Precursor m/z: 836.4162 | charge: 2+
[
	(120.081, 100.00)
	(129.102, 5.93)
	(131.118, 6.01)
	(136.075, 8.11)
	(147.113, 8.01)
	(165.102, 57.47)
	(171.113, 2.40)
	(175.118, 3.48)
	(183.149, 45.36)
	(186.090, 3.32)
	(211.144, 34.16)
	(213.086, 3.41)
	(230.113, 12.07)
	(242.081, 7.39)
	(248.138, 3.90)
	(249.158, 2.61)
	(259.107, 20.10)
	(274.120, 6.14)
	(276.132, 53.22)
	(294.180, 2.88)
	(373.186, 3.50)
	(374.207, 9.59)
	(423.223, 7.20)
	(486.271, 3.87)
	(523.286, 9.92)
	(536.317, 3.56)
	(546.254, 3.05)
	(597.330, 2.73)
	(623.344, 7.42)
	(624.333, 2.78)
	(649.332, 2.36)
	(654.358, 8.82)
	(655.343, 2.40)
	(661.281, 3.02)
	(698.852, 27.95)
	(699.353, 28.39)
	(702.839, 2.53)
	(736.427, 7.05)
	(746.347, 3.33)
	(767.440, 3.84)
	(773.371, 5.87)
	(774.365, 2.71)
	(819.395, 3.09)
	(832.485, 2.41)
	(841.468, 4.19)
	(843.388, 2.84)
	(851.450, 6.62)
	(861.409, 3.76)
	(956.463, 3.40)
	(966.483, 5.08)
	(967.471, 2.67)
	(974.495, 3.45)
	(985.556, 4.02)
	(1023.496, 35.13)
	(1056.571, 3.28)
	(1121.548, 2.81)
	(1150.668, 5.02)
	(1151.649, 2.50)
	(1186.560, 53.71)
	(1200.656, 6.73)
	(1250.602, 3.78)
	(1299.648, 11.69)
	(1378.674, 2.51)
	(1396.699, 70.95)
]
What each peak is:
ion	m/z
y1	147.113
y3	423.223
y5	623.344
y6	736.427
y7	851.450
y8	966.483
y9	1023.496
y10	1186.560
y11	1299.648
y12(2+)	698.852
b2	276.132
b3	373.186
b4	486.271
b5	649.332
y1-H2O	129.102
b2-NH3	259.107
b12-H2O	1378.674
a2	248.138
internal PL-CO	183.149
internal PL	211.144
internal PLY	374.207
internal PLYGD	546.254
internal PLYGDD	661.281
F immonium	120.081
Y immonium	136.075
y12(2+) 13C	699.353
Candidate: FQPLYGDDLSLFEK [50%]; FQPLYGDDISLFEK [50%]
I/L variants: identical fragment masses.

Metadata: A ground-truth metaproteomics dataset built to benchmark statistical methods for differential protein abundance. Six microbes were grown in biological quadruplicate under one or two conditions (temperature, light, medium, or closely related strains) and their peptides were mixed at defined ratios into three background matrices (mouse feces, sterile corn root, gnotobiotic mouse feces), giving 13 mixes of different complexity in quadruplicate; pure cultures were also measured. Cleaved with trypsin. Measured on Orbitrap Exploris 480 (HCD).